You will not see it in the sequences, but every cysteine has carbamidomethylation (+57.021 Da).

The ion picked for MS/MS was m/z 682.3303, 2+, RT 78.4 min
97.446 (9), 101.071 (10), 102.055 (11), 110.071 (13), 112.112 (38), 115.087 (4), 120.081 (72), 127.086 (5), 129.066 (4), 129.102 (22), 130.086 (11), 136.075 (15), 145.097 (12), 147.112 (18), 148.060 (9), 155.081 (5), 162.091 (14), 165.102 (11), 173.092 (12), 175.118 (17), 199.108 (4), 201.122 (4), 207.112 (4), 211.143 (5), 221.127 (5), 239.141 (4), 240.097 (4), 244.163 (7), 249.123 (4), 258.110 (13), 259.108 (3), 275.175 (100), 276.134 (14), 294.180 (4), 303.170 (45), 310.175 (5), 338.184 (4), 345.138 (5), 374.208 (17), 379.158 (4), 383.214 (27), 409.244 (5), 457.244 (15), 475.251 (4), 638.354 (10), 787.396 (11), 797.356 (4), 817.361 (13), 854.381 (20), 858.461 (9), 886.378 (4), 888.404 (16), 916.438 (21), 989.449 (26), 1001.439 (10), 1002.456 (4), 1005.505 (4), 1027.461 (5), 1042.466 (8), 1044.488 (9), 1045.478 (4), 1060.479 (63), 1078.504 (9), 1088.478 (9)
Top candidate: ATFQESYQVYK
How sure: confident, 99%
Mods: none; Elemental formula: C63H90N14O20; Precursor mass error: +0.3 ppm; Share of listed intensity explained: 29%; Cleavages seen: 7 of 10; Protein match: Arginyl-tRNA--protein transferase 1 (Ate1, Q9Z2A5); Location: 284-294; Residues the ladder does not order: A1-T2, S6-Q8
Marked peaks:
101.071: imm. Q
102.055: imm. E
120.081: imm. F
129.102: y1-H2O
130.086: y1-NH3
136.075: imm. Y
145.097: a2
147.112: y1
155.081: b2-H2O
173.092: b2
310.175: y2
345.138: int. QES
379.158: int. SYQ
409.244: y3
787.396: y6
916.438: y7
1027.461: y8-NH3
1044.488: y8

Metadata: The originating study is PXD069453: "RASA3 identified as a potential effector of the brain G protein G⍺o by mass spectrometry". The sample derives from Mus musculus. enzyme=trypsin. Fragmentation by HCD; spectra measured on Q Exactive Plus.